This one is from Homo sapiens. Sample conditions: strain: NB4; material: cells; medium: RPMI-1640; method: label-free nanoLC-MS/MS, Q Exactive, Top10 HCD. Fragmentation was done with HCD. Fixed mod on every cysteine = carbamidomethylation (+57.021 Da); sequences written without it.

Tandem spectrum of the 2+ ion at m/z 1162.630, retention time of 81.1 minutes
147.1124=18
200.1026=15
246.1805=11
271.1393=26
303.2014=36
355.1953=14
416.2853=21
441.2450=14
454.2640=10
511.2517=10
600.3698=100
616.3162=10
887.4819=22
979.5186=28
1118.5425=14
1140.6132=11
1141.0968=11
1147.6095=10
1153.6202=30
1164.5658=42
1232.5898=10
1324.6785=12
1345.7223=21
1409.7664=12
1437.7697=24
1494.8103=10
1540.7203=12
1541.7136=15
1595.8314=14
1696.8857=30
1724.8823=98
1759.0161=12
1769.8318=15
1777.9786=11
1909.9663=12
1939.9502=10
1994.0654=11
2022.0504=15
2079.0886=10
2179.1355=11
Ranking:
- STSASLYIRPTFIGTEPSLGVK 99%
Formula: C105H170N26O33
Monoisotopic mass: 2323.2424 Da
Backbone bonds with an ion: 10 of 21
Species: Homo sapiens
Precursor neutral mass: 2323.245 Da
Order not fixed by the main ion series: S1-L6, Y7-R9, P10-F12, G14-T15, P17-S18
Annotation:
147.1124=18 = y1
200.1026=15 = n/a
246.1805=11 = y2
271.1393=26 = n/a
303.2014=36 = y3
355.1953=14 = internal-PSLG
416.2853=21 = y4
441.2450=14 = n/a
454.2640=10 = internal-PSLGV
511.2517=10 = n/a
600.3698=100 = y6
616.3162=10 = n/a
887.4819=22 = y9
979.5186=28 = b9
1118.5425=14 = n/a
1140.6132=11 = n/a
1141.0968=11 = n/a
1147.6095=10 = n/a
1153.6202=30 = parent-H2O++
1164.5658=42 = n/a
1232.5898=10 = n/a
1324.6785=12 = b12
1345.7223=21 = y13
1409.7664=12 = a13
1437.7697=24 = b13
1494.8103=10 = n/a
1540.7203=12 = n/a
1541.7136=15 = n/a
1595.8314=14 = b15
1696.8857=30 = a16
1724.8823=98 = b16
1759.0161=12 = n/a
1769.8318=15 = n/a
1777.9786=11 = y16
1909.9663=12 = n/a
1939.9502=10 = n/a
1994.0654=11 = a19
2022.0504=15 = b19
2079.0886=10 = n/a
2179.1355=11 = n/a